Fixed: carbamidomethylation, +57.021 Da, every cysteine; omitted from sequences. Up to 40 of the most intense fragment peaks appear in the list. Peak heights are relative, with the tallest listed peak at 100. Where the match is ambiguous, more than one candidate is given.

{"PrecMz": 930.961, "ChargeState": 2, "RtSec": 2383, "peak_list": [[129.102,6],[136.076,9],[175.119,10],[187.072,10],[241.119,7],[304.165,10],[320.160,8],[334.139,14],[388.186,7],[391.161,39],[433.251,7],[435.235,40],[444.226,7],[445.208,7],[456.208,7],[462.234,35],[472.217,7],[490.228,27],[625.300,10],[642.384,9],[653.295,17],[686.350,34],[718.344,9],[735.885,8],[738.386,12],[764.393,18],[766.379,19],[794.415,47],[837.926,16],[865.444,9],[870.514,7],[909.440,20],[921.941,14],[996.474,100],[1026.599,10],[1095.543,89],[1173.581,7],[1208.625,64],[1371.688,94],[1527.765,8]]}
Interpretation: GEFGVYLVSDGSSKPYR (99%)
PTMs: none; Intensity explained: 88%; Bonds covered: 11 of 16; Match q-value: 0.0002
Identified fragments:
mz,ion
136.076,Y immonium
175.119,y1
187.072,b2
304.165,FGV internal
320.160,GVY internal
334.139,b3
391.161,b4
435.235,y3
462.234,a5
472.217,b5-H2O
490.228,b5
625.300,a6
653.295,b6
686.350,y12++
735.885,y13++
738.386,a7
764.393,y14++
766.379,b7
794.415,y7
837.926,y15++
865.444,b8
909.440,y8
996.474,y9
1095.543,y10
1208.625,y11
1371.688,y12
1527.765,y14

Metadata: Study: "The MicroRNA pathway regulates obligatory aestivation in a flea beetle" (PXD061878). Source species: Psylliodes chrysocephalus. Recorded for this sample: material: whole body, adult females (pool of 4). Digested with trypsin. MS2 spectra: HCD, acquired on Q Exactive.